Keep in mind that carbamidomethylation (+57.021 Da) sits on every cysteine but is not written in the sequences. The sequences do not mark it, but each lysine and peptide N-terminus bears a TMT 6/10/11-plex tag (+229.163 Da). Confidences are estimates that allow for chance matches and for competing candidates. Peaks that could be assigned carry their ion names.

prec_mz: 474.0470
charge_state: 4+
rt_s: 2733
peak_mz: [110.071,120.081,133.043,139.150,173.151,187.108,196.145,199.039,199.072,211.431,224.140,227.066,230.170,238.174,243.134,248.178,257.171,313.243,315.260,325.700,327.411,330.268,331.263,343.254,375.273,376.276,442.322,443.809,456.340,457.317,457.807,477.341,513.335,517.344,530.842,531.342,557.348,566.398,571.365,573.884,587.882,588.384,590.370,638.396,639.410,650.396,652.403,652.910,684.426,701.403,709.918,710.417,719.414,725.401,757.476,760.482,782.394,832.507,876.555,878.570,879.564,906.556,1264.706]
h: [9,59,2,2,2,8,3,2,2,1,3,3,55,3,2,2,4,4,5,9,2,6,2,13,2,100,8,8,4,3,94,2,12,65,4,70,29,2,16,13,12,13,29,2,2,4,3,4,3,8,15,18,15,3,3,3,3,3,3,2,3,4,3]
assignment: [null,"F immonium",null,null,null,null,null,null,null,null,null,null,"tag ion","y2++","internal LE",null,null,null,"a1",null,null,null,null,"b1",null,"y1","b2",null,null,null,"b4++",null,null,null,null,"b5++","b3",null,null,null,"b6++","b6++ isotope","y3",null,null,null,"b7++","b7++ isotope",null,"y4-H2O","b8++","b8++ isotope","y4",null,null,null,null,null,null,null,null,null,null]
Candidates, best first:
1. LVDKFLEDVK - 0.99
Chemical formula: C80[13C]12H152N15[15N]3O23 | Theoretical neutral mass: 1892.1591 Da | Intensity explained: 70% | Bond coverage: 9 of 9

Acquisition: The sample was sourced from Homo sapiens. The sample: material: vitreous humor. The protease here was trypsin. Run on Orbitrap Exploris 480, fragmented with HCD.